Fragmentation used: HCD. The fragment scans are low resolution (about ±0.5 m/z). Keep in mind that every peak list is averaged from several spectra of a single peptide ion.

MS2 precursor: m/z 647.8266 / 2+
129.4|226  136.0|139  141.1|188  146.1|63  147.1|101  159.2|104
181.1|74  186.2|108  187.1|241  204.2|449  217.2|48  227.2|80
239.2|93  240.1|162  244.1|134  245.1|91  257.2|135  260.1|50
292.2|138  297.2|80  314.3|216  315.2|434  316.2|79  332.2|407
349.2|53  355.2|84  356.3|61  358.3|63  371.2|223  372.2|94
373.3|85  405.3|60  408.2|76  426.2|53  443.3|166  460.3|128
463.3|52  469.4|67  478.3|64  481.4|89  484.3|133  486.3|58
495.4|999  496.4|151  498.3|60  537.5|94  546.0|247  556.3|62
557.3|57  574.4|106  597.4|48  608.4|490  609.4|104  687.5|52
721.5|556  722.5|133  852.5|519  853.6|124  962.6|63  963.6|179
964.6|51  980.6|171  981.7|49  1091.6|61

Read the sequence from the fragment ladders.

The neutral mass is 1293.639 Da for the 2+ precursor at m/z 647.8266.

y fragments, read from the C-terminus, starting with one water and one proton (19.018):
y1 147.1: +128.1 = K/Q
y2 204.2: +57.1 = G
y3 332.2: +128.0 = K/Q
y4 495.4: +163.2 = Y
y5 608.4: +113.0 = L/I
y6 721.5: +113.1 = L/I
y7 852.5: +131.0 = M
y8 980.6: +128.1 = K/Q
Interval from the last y ion to the full peptide (MH+): 314.0 = a gap that may be K/Q + W (this step gives no order)

b series, read from the N-terminus, beginning at a proton (1.007):
b? 187.1: +186.1 = a gap that may be W, or A + D, or E + G, or S + V (this step gives no order)
b? 315.2: +128.1 = K/Q
b? 443.3: +128.1 = K/Q
b? 574.4: +131.1 = M
b? 687.5: +113.1 = L/I

Reading, N- to C-terminus: {186.1}(K/Q)(K/Q)MLLY(K/Q)G(K/Q) (unresolved stretches are given as masses). Read L as L or I.

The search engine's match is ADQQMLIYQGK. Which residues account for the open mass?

AD accounts for the 186.1 gap (calc. 186.064).
The peptide's calculated mass is 1293.639 Da.

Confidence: almost certain, 99%
Labelled peaks: y1 147.1 | y2 204.2 | y3 332.2 | y4 495.4 | y5 608.4 | y6 721.5 | y7 852.5 | y8 980.6 | b2 187.1 | b3 315.2 | b4 443.3 | b5 574.4 | b6 687.5 | y2-H2O 186.2 | y3-H2O 314.3 | y4-NH3 478.3 | y8-H2O 962.6 | b3-H2O 297.2 | b4-NH3 426.2 | b5-H2O 556.3 | a2 159.2 | b8 or y8-NH3 963.6 | y4 isotope 496.4 | y5 isotope 609.4 | y6 isotope 722.5 | y7 isotope 853.6 | y8 isotope 981.7